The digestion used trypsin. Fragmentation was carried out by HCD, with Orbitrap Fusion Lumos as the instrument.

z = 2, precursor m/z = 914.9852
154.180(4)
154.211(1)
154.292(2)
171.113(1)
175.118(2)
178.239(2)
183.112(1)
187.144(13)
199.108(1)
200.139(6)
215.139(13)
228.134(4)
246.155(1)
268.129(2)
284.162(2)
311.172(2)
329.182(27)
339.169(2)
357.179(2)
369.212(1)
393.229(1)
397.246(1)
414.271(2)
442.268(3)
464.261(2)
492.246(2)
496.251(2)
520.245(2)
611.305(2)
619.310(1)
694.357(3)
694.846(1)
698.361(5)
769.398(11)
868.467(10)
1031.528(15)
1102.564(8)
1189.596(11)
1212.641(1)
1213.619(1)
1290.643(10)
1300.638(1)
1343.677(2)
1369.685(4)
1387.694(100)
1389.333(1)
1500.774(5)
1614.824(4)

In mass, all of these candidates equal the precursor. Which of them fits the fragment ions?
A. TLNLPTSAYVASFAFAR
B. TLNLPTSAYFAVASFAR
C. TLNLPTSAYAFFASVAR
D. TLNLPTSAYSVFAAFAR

TLNLPTSAYVASFAFAR, listed as A. Matched ions (b and y): 18 for A, 15 for B, 14 for C and 16 for D.

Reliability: 99%
Peak annotations: 1387.694 y13; 329.182 b3; 1031.528 y9; 215.139 b2; 187.144 a2; 769.398 y7; 1189.596 y11; 868.467 y8; 1290.643 y12; 1102.564 y10; 200.139 internal LN-CO; 698.361 y6; 1500.774 y14; 1369.685 y13-H2O; 228.134 internal LN; 1614.824 y15; 442.268 b4; 694.357 y13^2; 414.271 a4; 175.118 y1; 311.172 b3-H2O; 464.261 y4; 199.108 internal PT; 619.310 internal PTSAYV; 171.113 internal VA; 393.229 y3; 246.155 y2